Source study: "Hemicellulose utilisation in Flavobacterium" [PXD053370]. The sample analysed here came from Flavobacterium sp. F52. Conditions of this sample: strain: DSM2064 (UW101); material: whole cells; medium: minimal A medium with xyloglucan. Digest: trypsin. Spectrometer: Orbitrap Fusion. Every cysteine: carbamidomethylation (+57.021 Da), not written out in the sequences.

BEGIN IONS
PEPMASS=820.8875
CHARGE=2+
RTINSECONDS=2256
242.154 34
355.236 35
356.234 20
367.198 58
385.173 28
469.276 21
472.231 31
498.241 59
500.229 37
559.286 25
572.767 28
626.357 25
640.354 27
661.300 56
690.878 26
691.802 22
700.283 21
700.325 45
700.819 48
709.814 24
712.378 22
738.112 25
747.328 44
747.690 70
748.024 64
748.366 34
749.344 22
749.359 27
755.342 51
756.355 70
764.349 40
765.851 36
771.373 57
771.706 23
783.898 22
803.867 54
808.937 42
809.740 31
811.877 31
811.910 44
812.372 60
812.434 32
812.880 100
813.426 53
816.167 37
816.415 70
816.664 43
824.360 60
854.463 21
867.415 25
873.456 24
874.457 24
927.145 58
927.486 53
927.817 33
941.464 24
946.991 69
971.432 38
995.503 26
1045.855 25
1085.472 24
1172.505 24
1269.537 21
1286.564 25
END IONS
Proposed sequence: IQLNSNFYYMGYK
Estimated confidence: very strong
Error: -6.1 ppm | Intensity explained: 33% | Bond coverage: 10 of 12 | Residues the ladder does not order: G11-K13
Ions assigned: {"b2+": 242.154, "b3+": 355.236, "y3+": 367.198, "b4+": 469.276, "y4+": 498.241, "y5+": 661.300, "y11-NH3++": 691.802, "y11++": 700.325, "y12-H2O++": 755.342, "y12++": 764.349, "p-H2O++": 811.877, "p-NH3++": 812.372, "p-NH3++ M+1": 812.880, "y6+": 824.360, "y7+": 971.432, "y8+": 1085.472, "y9+": 1172.505, "y10-NH3+": 1269.537, "y10+": 1286.564}